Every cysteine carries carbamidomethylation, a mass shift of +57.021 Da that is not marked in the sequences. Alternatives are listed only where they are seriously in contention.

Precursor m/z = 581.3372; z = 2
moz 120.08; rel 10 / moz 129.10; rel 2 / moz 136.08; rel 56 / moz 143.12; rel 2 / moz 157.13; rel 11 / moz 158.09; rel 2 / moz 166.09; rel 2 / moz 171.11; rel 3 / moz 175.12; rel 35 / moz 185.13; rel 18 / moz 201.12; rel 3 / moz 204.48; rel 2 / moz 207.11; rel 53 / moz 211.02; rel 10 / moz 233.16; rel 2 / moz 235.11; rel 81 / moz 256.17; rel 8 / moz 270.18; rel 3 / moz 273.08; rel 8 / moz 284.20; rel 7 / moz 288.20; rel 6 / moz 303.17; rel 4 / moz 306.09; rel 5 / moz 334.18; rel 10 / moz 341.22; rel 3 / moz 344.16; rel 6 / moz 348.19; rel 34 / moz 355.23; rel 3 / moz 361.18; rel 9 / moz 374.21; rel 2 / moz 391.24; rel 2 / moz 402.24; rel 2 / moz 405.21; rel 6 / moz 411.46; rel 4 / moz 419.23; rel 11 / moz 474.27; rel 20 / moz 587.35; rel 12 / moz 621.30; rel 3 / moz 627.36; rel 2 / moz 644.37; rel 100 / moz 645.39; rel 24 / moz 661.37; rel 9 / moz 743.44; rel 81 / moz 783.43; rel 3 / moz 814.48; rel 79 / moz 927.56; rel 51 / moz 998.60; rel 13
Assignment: YALAVGLLADR, probability 0.99
Calculated mass: 1160.6554 Da | Share of listed intensity explained: 85% | Bond coverage: 9 of 10 | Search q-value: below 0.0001 | Protein: Hypothetical transglycosylase (BruAb2_0070, Q57A13) | Measured neutral mass: 1160.660 Da | Order not fixed by the main ion series: A9-D10
Peak labels: [(136.08, "imm(Y)"), (143.12, "internal AV-CO"), (157.13, "internal AL-CO"), (158.09, "y1-NH3"), (171.11, "internal AV"), (175.12, "y1"), (185.13, "internal AL"), (207.11, "a2"), (235.11, "b2"), (256.17, "internal ALA"), (270.18, "internal VGL"), (284.20, "internal LAV"), (341.22, "internal LAVG"), (344.16, "y3-NH3"), (348.19, "b3"), (355.23, "internal ALAV"), (361.18, "y3"), (391.24, "a4"), (419.23, "b4"), (474.27, "y4"), (587.35, "y5"), (644.37, "y6"), (743.44, "y7"), (814.48, "y8"), (927.56, "y9"), (998.60, "y10")]

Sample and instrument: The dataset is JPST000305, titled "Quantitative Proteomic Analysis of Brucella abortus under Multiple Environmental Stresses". The sample derives from Brucella abortus. Experimental condition: strain: 104-M; material: cells. The protease here was trypsin. The mass spectrometer used for acquisition was Q Exactive.